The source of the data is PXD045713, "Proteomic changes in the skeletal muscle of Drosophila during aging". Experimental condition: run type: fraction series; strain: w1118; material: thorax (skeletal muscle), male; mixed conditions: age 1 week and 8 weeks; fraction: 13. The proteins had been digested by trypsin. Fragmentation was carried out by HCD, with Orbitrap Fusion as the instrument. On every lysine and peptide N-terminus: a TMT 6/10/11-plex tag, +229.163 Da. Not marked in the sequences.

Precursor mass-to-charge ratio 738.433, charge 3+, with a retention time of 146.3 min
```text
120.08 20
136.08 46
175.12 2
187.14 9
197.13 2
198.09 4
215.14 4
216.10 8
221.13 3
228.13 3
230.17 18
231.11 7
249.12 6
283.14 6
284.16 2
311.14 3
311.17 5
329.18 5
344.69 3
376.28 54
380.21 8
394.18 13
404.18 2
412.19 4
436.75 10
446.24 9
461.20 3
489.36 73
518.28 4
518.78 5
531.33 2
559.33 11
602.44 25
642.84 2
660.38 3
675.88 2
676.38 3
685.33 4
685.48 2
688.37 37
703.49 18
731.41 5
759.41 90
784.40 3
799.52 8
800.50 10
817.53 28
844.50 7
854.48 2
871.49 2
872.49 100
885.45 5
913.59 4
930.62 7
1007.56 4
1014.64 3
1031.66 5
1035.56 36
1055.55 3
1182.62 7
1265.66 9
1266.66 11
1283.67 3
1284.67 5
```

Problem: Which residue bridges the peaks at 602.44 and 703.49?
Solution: The spacing of 101.05 matches threonine (T), whose residue mass is 101.05.

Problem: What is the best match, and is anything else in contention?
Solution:
1) SEIEALYFTINTLLK | 99%

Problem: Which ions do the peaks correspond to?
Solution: 120.08 (imm. F), 136.08 (imm. Y), 187.14 (internal TI-CO), 197.13 (internal TI-H2O), 198.09 (internal NT-H2O), 215.14 (internal TI), 216.10 (internal NT), 221.13 (internal FT-CO), 228.13 (internal IN), 230.17 (intact tag), 231.11 (internal FT-H2O), 249.12 (internal FT), 283.14 (internal YF-CO), 311.14 (internal YF), 311.17 (internal TIN-H2O), 329.18 (internal TIN), 376.28 (y(1)), 394.18 (internal YFT-H2O), 412.19 (internal YFT), 446.24 (b(2)), 489.36 (y(2)), 531.33 (a(3)), 559.33 (b(3)), 602.44 (y(3)), 660.38 (a(4)), 685.48 (y(4)-H2O), 688.37 (b(4)), 703.49 (y(4)), 731.41 (a(5)), 759.41 (b(5)), 799.52 (y(5)-H2O), 800.50 (y(5)-NH3), 817.53 (y(5)), 844.50 (a(6)), 854.48 (b(6)-H2O), 872.49 (b(6)), 913.59 (y(6)-NH3), 930.62 (y(6)), 1007.56 (a(7)), 1014.64 (y(7)-NH3), 1031.66 (y(7)), 1035.56 (b(7)), 1182.62 (b(8)), 1265.66 (b(9)-H2O), 1266.66 (b(9)-H2O 13C), 1283.67 (b(9))

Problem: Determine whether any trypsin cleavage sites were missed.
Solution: No, none.

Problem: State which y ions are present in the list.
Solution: y1, y2, y3, y4, y5, y6 and y7.